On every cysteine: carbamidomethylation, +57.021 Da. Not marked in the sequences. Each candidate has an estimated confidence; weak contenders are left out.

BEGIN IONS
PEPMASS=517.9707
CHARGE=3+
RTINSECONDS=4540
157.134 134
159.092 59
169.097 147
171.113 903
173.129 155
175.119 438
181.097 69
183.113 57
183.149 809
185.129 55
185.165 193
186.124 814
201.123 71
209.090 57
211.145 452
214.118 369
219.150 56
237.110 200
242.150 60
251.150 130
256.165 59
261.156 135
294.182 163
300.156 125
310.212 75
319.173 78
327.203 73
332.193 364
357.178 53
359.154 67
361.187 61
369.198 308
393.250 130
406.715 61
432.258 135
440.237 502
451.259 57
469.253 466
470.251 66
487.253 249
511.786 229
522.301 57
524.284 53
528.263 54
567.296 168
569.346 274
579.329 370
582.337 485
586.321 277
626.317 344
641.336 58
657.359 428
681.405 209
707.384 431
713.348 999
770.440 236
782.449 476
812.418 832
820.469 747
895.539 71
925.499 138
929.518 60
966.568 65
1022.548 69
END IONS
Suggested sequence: KSAAEVALTVLHAGGK
Estimated confidence: 99%
Modified residues: none; Elemental formula: C68H118N20O21; Precursor mass error: +7.9 ppm; Intensity explained: 29%; Bond coverage: 9 of 15; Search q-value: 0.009; Measured neutral mass: 1550.890 Da; Residues the ladder does not order: K1-E5, G14-K16
Identified fragments: 186.12 is y2-H2O; 582.34 is y6; 782.45 is y8; 469.25 is y5; 657.36 is b7; 332.19 is y4; 586.32 is b6; 487.25 is b5; 770.44 is b8; 681.41 is y7; 261.16 is y3; 300.16 is internal-AEV; 895.54 is y9; 359.15 is internal-SAAE; 966.57 is y10

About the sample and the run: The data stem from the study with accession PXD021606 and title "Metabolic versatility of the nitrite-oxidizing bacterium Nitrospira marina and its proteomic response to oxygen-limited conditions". Species: Nitrospira marina Nb-295. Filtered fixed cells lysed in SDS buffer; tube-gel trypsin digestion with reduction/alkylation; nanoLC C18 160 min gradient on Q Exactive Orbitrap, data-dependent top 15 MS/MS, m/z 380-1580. The sample: strain: Nb-295; material: cells. Cleaved with trypsin. The measurements were made on Q Exactive.